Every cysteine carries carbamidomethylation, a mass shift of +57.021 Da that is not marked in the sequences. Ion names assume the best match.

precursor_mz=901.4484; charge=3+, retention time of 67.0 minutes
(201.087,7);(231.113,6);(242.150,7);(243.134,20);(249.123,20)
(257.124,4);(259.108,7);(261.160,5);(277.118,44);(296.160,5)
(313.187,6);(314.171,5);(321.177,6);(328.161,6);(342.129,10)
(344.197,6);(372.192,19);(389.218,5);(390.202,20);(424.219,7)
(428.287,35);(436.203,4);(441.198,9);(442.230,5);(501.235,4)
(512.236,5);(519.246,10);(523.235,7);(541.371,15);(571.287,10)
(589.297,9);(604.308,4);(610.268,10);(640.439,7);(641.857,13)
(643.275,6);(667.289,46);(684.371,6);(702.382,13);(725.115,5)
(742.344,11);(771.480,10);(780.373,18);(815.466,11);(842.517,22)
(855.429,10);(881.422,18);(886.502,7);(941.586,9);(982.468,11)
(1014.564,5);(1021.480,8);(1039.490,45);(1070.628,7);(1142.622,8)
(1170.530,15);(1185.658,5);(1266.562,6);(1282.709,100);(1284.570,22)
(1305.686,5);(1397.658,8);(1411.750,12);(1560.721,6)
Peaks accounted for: {"y3 +SSK": 321.177, "y4 +D": 436.203, "y5 +S": 523.235, "y6 +S": 610.268, "y7 +G": 667.289, "y8 +I": 780.373, "y9 +T": 881.422, "y10 +T": 982.468, "y11 +G": 1039.490, "y12 +M": 1170.530, "y13 +N": 1284.570, "y14 +L": 1397.658, "y15 +Y": 1560.721, "b2 +EA": 201.087, "b3 +L": 314.171, "b4 +Q": 442.230, "b5 +F": 589.297, "b6 +L": 702.382, "b7 +L": 815.466, "b8 +A": 886.502, "b9 +Q": 1014.564, "b10 +Q": 1142.622, "b11 +Y": 1305.686, "y11-H2O": 1021.480, "y13-H2O": 1266.562, "b3-H2O": 296.160, "b4-H2O": 424.219, "b5-H2O": 571.287, "b6-H2O": 684.371, "internal LQ": 242.150, "internal QQ": 257.124, "internal FL": 261.160, "internal ALQ": 313.187, "internal AQQ": 328.161, "internal LQF": 389.218}
Proposed peptide: EALQFLLAQQYLNMGTTIGSSDSSK, probability 0.99
Formula: C117H188N30O41S
Error: -1.3 ppm
Matched intensity: 45%
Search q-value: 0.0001
Measured neutral mass: 2701.323 Da
Stretches of unproven order: E1-A2, S23-K25
Apparently also in the isolation window: EFLEPDEVAMVLPALK [z=2] - b2 277.118, b3 390.202, y4 428.287, b4 519.246, y5 541.371, y6 640.439, y7 771.480, y8 842.517, y9 941.586, y10 1070.628, y11 1185.658, y12 1282.709, y13 1411.750

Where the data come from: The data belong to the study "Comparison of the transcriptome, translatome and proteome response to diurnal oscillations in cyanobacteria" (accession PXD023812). Sample source (organism): Synechocystis sp. PCC 6803 substr. GT-I. Conditions of this sample: strain: PCC 6803 substrain GT-I; material: cells; medium: BG-11; setting: turbidostat photobioreactor, artificial day-night light regime, 7% CO2. The protease here was trypsin. Acquisition details: instrument Q Exactive HF, fragmentation HCD.